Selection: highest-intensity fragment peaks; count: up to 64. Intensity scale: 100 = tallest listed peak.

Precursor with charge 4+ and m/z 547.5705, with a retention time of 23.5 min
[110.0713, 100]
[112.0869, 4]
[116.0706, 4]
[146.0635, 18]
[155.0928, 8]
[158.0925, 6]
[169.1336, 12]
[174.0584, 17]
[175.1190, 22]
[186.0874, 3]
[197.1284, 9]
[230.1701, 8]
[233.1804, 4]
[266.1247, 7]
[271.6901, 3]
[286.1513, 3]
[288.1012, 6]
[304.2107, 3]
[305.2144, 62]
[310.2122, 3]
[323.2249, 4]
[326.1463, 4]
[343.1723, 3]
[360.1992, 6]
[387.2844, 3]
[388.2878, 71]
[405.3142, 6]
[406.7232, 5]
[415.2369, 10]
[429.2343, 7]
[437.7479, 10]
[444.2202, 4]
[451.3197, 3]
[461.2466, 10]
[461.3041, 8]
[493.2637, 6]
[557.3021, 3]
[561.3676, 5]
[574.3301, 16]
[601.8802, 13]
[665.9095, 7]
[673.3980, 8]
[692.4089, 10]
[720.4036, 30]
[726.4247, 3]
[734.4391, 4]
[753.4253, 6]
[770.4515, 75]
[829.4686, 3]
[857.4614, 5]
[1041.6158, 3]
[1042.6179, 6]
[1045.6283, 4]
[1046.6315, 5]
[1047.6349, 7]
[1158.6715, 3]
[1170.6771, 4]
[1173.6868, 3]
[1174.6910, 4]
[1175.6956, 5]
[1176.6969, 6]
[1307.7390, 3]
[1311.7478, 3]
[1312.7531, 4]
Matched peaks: immonium H 110.07 | y7 770.45 | cleaved tag 305.21 | b3 720.40 | y1 175.12 | a1 146.06 | b1 174.06 | y5 574.33 | y8++ 601.88 | int PV-CO 169.13 | y4 461.25 | a3 692.41 | int PV 197.13 | y6 673.40 | y9++ 665.91 | int HQ 266.12 | b4++ 429.23 | y3 360.20 | b2 288.10 | y7-NH3 753.43 | b5++ 493.26 | y1-NH3 158.09 | b4 857.46 | int QK[+304.2071] 561.37 | immonium R-NH3 112.09 | y4-NH3 444.22 | y10++ 734.44 | int PVL 310.21 | y2-NH3 286.15 | y3-NH3 343.17 | int GQ 186.09 | y5-NH3 557.30 | a4 829.47
Possible sequences:
- [+42.0106]-MNK[+304.2071]HQK[+304.2071]PVLTGQR, probability 0.99
PTMs: acetylation on the N-terminus, a TMTpro tag on K3 and a TMTpro tag on K6; Formula: C83[13C]14H165N25[15N]4O25S; Calculated monoisotopic mass: 2186.2603 Da; Intensity explained: 69%; Bond coverage: 11 of 12; Protein: eIF5-mimic protein 1 (BZW2, Q9Y6E2); Residues: 1-13

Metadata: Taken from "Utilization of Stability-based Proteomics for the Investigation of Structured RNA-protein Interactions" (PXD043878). The origin of the sample is Homo sapiens. Sample conditions: strain: LNCaP; material: nuclear lysate. The protease here was trypsin. Which instrument and fragmentation? Orbitrap Exploris 480 and HCD.